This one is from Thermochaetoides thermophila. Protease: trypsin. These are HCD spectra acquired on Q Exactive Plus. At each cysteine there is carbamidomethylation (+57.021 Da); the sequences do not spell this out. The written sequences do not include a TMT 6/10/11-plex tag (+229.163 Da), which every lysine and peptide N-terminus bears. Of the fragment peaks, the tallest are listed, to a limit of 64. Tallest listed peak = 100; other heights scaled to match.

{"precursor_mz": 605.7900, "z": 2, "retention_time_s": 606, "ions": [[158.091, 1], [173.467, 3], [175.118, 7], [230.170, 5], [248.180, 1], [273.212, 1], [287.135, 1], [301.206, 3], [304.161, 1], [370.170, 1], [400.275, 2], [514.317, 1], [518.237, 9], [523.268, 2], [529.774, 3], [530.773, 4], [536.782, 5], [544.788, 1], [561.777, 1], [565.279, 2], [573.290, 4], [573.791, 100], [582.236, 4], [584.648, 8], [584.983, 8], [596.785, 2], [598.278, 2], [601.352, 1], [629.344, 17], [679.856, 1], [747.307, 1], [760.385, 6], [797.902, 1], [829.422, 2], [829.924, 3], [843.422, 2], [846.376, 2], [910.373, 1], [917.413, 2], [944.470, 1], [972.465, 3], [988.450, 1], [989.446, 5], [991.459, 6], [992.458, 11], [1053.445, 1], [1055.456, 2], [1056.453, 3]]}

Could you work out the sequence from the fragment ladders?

Taking the precursor at m/z 605.7900 with its charge of 2+, we get a neutral mass of 1209.565 Da.

y series, C-terminal residue first, counted from water plus a proton (19.018):
y1 175.118: +156.100 = R
y2 304.161: +129.043 = E
y4 582.236: +278.075 = a gap consistent with D + Y, or M + M(+15.99)
y? 910.373: +328.137 = an unread stretch
Spacing between the final y ion and MH+: 300.20 = A with the terminal +229.16

With a proton (1.007) as the starting point, the b ladder from the N-terminus reads:
b1 301.206: +300.199 = A with the terminal +229.16
b2 400.275: +99.069 = V
b3 514.317: +114.042 = N
b4 629.344: +115.027 = D
b5 760.385: +131.041 = M
Last b ion to whole peptide (MH+, less water): 432.18 = an unread stretch

From b 760.385, y 304.161 and the neutral mass: 147.03 = M(+15.99)

The match is the peptide AVNDMM(ox)ER. Its calculated mass is 1209.568 Da.

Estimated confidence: probable, 95%
Fragment ions: 158.091 [y1-NH3]; 175.118 [y1]; 230.170 [intact tag]; 273.212 [a1]; 287.135 [y2-NH3]; 301.206 [b1]; 304.161 [y2]; 400.275 [b2]; 514.317 [b3]; 518.237 [y4-CH4SO]; 573.791 [prec-CH4SO^2]; 582.236 [y4]; 596.785 [prec-H2O^2]; 601.352 [a4]; 629.344 [b4]; 747.307 [y6-CH4SO]; 760.385 [b5]; 843.422 [b6-CH4SO]; 846.376 [y7-CH4SO]; 910.373 [y7]; 972.465 [b7-CH4SO]